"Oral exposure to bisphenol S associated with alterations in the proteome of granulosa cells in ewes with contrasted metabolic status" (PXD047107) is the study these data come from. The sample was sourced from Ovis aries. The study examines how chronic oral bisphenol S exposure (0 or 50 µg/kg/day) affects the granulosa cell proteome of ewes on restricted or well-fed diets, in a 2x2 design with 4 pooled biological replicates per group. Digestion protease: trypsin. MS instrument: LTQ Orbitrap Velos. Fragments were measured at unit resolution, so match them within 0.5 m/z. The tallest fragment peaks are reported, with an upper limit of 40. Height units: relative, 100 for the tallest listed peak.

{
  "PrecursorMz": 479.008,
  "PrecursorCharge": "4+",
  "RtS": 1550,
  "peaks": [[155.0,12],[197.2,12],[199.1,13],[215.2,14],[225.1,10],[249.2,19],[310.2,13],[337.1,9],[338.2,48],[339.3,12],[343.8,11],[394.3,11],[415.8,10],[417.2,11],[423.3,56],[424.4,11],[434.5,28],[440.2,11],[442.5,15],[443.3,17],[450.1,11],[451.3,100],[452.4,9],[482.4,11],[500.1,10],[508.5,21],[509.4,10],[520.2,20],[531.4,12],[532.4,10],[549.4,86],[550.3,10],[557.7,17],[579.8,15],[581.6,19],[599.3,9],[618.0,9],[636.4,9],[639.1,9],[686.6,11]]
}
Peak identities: 549.4 -> y5 | 343.8 -> y6++ | 225.1 -> b2-H2O | 338.2 -> b3-H2O | 451.3 -> b4-H2O | 215.2 -> a2 | 452.4 -> b4-H2O iso1 | 550.3 -> y5 iso1
Best candidate: ELLIGNEKVSSGHATTTR [probable]
Formula: C80H137N25O29; Bond coverage: 2 of 17; Measured neutral mass: 1912.003 Da; Residues the ladder does not order: E1-G12, A14-R18